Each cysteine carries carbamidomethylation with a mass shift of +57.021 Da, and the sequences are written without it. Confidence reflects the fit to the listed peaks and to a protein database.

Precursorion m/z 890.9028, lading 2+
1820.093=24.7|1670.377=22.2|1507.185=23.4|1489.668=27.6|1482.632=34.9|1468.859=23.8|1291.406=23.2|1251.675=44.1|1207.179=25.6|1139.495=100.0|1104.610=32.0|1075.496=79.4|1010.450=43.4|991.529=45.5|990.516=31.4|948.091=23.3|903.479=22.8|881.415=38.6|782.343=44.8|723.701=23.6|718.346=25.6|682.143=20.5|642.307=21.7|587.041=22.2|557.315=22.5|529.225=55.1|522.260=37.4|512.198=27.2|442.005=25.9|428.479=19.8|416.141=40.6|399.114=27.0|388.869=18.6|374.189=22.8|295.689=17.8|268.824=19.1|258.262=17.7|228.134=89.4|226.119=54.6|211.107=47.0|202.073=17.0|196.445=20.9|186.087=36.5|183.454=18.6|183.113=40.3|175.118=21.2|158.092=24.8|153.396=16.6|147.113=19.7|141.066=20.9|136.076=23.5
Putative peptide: INADDIEEVMEM[Oxidation]LDK
Assignment confidence: secure, 98%
Molecular formula: C73H121N17O30S2; Theoretical neutral mass: 1779.7907 Da; Matched intensity: 45%; Bond coverage: 9 of 14; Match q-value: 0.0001; From protein: Protein S100-A5-like (s100w, A0A671WB74); Protein's organism: Sparus aurata; Measured neutral mass: 1779.791 Da
Peaks accounted for:
147.113	y1
522.260	y4
782.343	y6
881.415	y7
1010.450	y8
1139.495	y9
1482.632	y12
228.134	b2
529.225	b5
642.307	b6
718.346	y6-CH4SO
1075.496	y9-CH4SO
1489.668	y13-CH4SO
211.107	b2-NH3
512.198	b5-NH3
416.141	int(NADD)

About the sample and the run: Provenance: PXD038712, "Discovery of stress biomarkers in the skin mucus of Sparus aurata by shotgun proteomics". The material is from Sparus aurata. Experimental condition: material: skin mucus; treatment: hypoxia. Digestion was done with trypsin. Acquired on Q Exactive.